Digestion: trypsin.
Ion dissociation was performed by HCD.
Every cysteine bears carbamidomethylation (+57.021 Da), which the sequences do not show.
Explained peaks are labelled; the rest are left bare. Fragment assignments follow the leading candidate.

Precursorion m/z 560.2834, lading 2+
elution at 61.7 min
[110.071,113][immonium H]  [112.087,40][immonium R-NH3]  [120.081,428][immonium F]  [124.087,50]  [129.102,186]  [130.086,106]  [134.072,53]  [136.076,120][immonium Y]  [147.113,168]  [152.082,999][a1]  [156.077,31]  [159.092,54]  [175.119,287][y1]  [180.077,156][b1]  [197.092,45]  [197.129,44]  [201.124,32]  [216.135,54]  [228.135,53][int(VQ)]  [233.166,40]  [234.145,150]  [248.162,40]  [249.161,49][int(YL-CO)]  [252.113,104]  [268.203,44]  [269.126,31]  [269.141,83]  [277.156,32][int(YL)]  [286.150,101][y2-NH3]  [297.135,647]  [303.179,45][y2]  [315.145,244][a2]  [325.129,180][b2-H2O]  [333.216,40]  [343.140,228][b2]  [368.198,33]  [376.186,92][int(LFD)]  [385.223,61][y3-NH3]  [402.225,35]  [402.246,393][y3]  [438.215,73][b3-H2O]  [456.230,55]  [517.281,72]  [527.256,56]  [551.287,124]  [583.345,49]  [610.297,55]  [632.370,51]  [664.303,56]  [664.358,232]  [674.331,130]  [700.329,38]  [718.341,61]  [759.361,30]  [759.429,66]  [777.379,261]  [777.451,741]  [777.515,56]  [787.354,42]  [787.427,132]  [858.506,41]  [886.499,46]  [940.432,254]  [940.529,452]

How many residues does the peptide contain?
The peptide has 8 residues.

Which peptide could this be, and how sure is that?
[+42.0106]-HYLFDVQR
Assignment confidence: 99%
Lower-ranked matches: none in contention

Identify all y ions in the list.
y1, y2 and y3.

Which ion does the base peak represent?
At m/z 152.082: a1, corresponding to the first residue (H), charge 1+, minus CO.

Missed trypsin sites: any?
No.